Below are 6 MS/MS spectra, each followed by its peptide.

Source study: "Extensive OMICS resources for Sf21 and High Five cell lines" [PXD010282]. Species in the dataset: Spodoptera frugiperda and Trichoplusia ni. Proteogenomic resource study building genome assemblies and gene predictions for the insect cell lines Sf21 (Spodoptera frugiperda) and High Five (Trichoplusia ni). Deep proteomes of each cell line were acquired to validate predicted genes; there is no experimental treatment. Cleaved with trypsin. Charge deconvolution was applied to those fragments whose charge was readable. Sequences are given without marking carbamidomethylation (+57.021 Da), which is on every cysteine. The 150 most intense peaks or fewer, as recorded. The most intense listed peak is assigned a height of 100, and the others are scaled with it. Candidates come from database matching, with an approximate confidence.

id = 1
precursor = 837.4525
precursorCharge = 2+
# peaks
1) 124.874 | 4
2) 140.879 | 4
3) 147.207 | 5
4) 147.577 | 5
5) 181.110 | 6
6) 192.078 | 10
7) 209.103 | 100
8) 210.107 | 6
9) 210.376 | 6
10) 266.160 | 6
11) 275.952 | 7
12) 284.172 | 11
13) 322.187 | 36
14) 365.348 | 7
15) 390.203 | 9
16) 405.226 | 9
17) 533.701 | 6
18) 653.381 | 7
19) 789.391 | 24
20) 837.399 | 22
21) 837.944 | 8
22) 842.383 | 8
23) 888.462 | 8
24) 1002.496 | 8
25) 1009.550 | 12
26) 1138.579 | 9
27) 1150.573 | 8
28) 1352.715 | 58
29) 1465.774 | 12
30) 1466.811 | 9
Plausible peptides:
#1 AHITLEDQIQQIHK (90%)
Modified residues: none; Intensity explained: 63%; Order not fixed by the main ion series: A1-H2, T4-L5, D7-I9, Q10-I12, H13-K14
Fragment matches: 284.172 = y2, 653.381 = y5, 1009.550 = y8, 1138.579 = y9, 1352.715 = y11, 1465.774 = y12, 209.103 = b2, 322.187 = b3, 266.160 = y2-H2O, 405.226 = b4-H2O, 181.110 = a2, 210.107 = b2 13C

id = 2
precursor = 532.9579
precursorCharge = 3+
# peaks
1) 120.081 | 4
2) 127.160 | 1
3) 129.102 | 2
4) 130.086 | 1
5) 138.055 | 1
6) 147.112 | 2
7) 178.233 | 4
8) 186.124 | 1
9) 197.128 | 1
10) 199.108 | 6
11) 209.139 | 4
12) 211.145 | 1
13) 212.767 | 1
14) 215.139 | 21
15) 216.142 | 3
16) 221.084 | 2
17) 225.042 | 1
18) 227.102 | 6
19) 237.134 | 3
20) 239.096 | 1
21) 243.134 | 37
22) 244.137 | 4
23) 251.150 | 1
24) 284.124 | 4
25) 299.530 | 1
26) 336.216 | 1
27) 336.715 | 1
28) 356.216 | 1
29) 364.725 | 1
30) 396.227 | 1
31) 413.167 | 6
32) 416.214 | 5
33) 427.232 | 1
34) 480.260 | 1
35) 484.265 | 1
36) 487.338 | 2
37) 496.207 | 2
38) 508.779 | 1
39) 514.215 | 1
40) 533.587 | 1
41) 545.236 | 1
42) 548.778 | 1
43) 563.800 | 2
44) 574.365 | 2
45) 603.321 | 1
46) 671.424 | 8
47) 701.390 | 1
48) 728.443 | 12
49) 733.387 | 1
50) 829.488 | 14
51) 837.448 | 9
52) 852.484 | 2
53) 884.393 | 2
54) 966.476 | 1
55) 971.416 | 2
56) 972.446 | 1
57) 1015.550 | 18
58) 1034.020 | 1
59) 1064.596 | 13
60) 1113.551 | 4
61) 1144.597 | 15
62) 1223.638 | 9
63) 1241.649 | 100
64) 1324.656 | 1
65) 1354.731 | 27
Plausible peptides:
#1 LELPEGETGPSAIRK (99%)
Modified residues: none; Intensity explained: 79%; Order not fixed by the main ion series: L1-E2, G6-E7, A12-R14
Fragment matches: 147.112 = y1, 487.338 = y4, 574.365 = y5, 671.424 = y6, 336.216 = y6++, 728.443 = y7, 364.725 = y7++, 829.488 = y8, 1015.550 = y10, 1144.597 = y11, 1241.649 = y12, 1354.731 = y13, 243.134 = b2, 356.216 = b3, 129.102 = y1-H2O, 130.086 = y1-NH3, 563.800 = y11-H2O++, 1223.638 = y12-H2O, 733.387 = y14-H2O++, 215.139 = a2, 199.108 = int. PE-CO, 211.145 = int. LP, 227.102 = int. PE, 284.124 = int. PEG, 413.167 = int. PEGE, 514.215 = int. PEGET, 216.142 = a2 13C, 244.137 = b2 13C

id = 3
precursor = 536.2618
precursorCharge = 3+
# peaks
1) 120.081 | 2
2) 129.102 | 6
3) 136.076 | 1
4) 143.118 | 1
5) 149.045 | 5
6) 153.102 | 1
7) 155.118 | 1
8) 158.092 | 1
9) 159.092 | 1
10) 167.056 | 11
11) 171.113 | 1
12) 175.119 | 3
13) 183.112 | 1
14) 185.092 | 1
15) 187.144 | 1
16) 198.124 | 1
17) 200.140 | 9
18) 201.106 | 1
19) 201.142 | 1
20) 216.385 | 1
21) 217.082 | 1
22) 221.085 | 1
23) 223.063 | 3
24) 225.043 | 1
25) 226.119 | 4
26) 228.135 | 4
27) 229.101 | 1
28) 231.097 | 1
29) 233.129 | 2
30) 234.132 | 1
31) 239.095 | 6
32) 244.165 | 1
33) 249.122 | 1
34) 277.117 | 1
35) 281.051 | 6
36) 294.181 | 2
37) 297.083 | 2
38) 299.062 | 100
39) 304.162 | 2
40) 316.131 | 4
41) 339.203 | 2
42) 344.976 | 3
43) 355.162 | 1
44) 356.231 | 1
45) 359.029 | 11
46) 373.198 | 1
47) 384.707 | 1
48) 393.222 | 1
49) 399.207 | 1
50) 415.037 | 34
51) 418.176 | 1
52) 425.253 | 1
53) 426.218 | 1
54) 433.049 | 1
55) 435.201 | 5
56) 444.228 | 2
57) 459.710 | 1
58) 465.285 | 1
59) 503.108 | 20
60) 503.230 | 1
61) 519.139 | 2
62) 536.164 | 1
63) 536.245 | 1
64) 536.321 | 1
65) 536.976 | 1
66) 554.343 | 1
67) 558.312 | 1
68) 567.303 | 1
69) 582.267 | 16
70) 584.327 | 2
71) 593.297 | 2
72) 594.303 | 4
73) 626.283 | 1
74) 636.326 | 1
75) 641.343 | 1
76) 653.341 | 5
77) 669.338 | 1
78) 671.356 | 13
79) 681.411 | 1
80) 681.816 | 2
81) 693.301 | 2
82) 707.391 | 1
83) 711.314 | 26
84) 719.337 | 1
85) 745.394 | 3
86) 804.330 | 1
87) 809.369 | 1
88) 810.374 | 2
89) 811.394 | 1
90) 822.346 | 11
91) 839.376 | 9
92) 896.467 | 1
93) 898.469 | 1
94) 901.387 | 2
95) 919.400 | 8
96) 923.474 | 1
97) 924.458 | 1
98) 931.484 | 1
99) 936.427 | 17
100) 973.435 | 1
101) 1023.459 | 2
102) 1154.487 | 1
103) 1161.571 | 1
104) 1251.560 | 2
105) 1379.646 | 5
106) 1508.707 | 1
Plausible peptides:
#1 NLKPMSPQEFMER (99%)
Modified residues: none; Intensity explained: 38%; Order not fixed by the main ion series: N1-L2, P4-M5
Fragment matches: 175.119 = y1, 304.162 = y2, 435.201 = y3, 582.267 = y4, 711.314 = y5, 839.376 = y6, 936.427 = y7, 1023.459 = y8, 1251.560 = y10, 626.283 = y10++, 1379.646 = y11, 228.135 = b2, 356.231 = b3, 584.327 = b5, 671.356 = b6, 384.707 = b7++, 896.467 = b8, 158.092 = y1-NH3, 418.176 = y3-NH3, 693.301 = y5-H2O, 822.346 = y6-NH3, 919.400 = y7-NH3, 459.710 = y7-H2O++, 503.230 = y8-H2O++, 681.816 = y11-NH3++, 339.203 = b3-NH3, 567.303 = b5-NH3, 653.341 = b6-H2O, 200.140 = a2, 316.131 = int. PMS, 355.162 = int. PQE, 444.228 = int. KPMS, 120.081 = F immonium, 201.142 = a2 13C

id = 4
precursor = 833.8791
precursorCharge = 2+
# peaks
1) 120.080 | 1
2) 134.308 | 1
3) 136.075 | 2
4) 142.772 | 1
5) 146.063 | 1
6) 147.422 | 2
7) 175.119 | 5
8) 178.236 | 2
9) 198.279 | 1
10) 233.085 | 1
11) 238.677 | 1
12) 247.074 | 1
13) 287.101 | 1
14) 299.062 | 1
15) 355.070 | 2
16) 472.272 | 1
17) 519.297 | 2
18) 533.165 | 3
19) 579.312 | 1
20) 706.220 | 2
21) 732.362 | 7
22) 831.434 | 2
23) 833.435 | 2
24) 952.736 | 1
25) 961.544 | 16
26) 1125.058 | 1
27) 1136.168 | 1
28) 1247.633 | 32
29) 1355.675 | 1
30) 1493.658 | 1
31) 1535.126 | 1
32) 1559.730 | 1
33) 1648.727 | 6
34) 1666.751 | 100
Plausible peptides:
#1 [Acetyl]-MMDGNDLVTETSRR (90%)
Modified residues: acetylation on the N-terminus; Intensity explained: 82%; Order not fixed by the main ion series: M1-D3, G4-D6, L7-E10, T11-R13
Fragment matches: 175.119 = y1, 519.297 = y4, 961.544 = y8, 1247.633 = y11, 706.220 = b6, 732.362 = y6-NH3, 831.434 = y7-NH3, 472.272 = y8-H2O++, 146.063 = a1, 1666.751 = p

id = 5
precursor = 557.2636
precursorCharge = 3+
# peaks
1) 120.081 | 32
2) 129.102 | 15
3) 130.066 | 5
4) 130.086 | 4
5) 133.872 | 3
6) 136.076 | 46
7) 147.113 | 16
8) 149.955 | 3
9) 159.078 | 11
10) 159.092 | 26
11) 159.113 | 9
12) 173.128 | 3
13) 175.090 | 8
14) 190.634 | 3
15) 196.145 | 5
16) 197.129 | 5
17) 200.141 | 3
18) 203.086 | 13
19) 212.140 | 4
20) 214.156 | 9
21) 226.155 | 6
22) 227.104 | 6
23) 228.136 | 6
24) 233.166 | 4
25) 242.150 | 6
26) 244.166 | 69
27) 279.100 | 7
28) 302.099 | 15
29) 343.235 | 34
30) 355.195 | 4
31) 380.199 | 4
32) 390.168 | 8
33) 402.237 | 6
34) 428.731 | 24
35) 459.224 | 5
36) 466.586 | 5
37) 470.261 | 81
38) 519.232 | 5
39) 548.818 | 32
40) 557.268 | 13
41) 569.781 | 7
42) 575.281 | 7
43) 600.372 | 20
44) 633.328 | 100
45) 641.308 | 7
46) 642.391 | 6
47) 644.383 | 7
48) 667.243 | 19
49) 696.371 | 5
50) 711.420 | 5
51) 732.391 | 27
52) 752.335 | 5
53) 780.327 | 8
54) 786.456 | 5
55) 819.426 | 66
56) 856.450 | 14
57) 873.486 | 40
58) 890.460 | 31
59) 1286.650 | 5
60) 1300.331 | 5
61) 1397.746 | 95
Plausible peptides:
#1 MAYDEGLASVYPEPK (99%)
Modified residues: none; Intensity explained: 56%; Order not fixed by the main ion series: M1-A2, Y3-G6, P12-E13
Fragment matches: 147.113 = y1, 244.166 = y2, 470.261 = y4, 633.328 = y5, 732.391 = y6, 819.426 = y7, 890.460 = y8, 203.086 = b2, 667.243 = b6, 780.327 = b7, 129.102 = y1-H2O, 130.086 = y1-NH3, 226.155 = y2-H2O, 355.195 = y3-H2O, 1286.650 = y12-H2O, 175.090 = a2, 752.335 = a7, 557.268 = p+++, 159.078 = int. AS, 227.104 = int. PE, 242.150 = int. GLA, 279.100 = int. YD, 302.099 = int. DEG, 390.168 = int. YPE, 136.076 = Y immonium

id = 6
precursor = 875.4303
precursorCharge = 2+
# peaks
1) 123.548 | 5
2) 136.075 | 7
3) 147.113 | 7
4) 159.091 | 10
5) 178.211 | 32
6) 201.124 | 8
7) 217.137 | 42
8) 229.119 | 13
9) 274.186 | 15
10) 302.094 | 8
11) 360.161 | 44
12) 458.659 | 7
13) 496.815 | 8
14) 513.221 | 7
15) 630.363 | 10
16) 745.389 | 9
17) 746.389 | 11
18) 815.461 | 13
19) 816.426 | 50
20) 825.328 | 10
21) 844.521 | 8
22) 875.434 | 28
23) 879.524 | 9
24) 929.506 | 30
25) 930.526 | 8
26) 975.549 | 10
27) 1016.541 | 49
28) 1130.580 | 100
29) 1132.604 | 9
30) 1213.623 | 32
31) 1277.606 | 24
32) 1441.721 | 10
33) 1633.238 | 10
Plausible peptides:
#1 MIDLM[Oxidation]NSLADLNEVR (99%)
Modified residues: oxidation on M5; Intensity explained: 70%; Order not fixed by the main ion series: M1-D3, L11-E13, V14-R15
Fragment matches: 274.186 = y2, 630.363 = y5, 745.389 = y6, 816.426 = y7, 929.506 = y8, 1016.541 = y9, 1130.580 = y10, 1277.606 = y11, 360.161 = b3, 1213.623 = y11-CH4SO, 217.137 = a2, 875.434 = p++, 201.124 = int. SL, 229.119 = int. ID